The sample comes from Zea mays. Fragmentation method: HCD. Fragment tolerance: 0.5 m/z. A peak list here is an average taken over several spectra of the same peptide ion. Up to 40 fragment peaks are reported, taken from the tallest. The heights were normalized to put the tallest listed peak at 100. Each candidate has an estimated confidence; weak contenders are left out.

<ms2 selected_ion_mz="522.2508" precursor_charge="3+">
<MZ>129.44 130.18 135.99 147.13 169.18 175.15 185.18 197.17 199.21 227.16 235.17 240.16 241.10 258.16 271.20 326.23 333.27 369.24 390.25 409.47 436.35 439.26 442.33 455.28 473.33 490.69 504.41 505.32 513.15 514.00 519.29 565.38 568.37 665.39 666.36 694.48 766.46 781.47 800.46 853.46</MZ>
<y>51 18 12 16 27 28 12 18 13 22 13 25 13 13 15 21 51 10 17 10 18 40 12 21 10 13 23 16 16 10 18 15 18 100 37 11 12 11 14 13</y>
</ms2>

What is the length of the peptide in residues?
Peptide length = 13 residues.

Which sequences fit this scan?
EKPVEESTPEYEK
Confidence in the match: 0.99

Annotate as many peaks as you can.
y1 147.13; y3 439.26; y4 568.37; y5 665.39; y5^2 333.27; y6 766.46; y7 853.46; b2 258.16; b2^2 129.44; b2-18 240.16; b4-18 436.35; b5-18 565.38; immonium Y 135.99; y5 M+1 666.36

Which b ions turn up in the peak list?
b2.

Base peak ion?
Ion y5 is the peak at m/z 665.39: the last 5 residues (PEYEK), charge 1+.

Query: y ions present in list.
y1, y3, y4, y5, y6 and y7.

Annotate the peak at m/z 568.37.
The identity of the m/z 568.37 peak is y4: the last 4 residues (EYEK), charge 1+.